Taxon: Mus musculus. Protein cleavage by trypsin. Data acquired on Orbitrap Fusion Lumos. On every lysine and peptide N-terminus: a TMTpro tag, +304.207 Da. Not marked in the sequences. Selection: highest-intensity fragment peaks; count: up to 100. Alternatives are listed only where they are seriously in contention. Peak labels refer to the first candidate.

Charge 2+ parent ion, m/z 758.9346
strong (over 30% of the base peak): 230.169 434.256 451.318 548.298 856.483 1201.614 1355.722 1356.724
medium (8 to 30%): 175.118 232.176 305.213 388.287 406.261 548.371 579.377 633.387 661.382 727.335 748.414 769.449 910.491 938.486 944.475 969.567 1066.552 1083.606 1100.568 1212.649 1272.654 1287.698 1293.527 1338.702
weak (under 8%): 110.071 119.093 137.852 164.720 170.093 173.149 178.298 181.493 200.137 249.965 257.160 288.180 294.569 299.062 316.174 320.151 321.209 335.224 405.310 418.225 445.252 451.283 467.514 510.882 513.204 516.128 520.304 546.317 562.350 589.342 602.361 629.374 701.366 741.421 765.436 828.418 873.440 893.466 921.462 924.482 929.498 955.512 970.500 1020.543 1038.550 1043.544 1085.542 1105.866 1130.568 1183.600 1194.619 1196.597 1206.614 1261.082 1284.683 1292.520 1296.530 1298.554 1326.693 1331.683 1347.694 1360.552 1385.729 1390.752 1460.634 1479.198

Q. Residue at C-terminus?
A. K = lysine.

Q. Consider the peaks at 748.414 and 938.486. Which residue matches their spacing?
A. It works out to 190.072, which fits tryptophan (W) with oxidation to kynurenine (residue mass 190.074).

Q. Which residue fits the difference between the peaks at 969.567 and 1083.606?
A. The residue mass of asparagine (N) is 114.043, which matches the gap of 114.039.

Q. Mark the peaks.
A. 305.213 = cleaved tag, 406.261 = a1, 434.256 = b1, 451.318 = y1, 520.304 = a2, 548.298 = b2, 562.350 = y2-NH3, 579.377 = y2, 633.387 = a3, 661.382 = b3, 748.414 = b4, 769.449 = y3, 856.483 = y4, 910.491 = a5, 921.462 = b5-NH3, 938.486 = b5, 969.567 = y5, 1038.550 = a6, 1066.552 = b6, 1083.606 = y6

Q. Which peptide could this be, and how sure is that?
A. ENLSW[Trp->Kynurenin]QK [very likely, 90%]